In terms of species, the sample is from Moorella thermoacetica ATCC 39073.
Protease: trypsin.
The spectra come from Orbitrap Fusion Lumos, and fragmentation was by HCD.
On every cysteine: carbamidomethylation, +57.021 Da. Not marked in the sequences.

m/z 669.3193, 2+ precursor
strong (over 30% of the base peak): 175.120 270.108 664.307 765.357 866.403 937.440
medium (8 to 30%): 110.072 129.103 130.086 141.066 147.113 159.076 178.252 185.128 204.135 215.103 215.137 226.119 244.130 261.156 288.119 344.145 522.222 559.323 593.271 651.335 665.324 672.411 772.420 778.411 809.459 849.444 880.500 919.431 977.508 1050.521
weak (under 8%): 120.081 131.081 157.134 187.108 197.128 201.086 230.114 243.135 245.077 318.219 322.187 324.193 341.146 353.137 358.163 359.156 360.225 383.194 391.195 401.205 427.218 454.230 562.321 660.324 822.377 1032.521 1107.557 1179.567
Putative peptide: GTELATTAAMTDR (prob. 90%)
PTMs: none | Monoisotopic mass: 1336.6293 Da | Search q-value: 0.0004 | Observed mass: 1336.624 Da | Order not fixed by the main ion series: G1-T2, A9-M10, T11-D12
What each peak is: y1 (175.12), y3 (391.20), y5 (593.27), y6 (664.31), y7 (765.36), y8 (866.40), y9 (937.44), y10 (1050.52), y11 (1179.57), b2 (159.08), b3 (288.12), b4 (401.21), y9-H2O (919.43), y10-H2O (1032.52), b2-H2O (141.07), b3-H2O (270.11), b4-H2O (383.19), b5-H2O (454.23), a2 (131.08), internal LA-CO (157.13), internal LA (185.13), internal EL-CO (215.14), internal TAA-H2O (226.12), internal EL (243.14), internal TAA (244.13)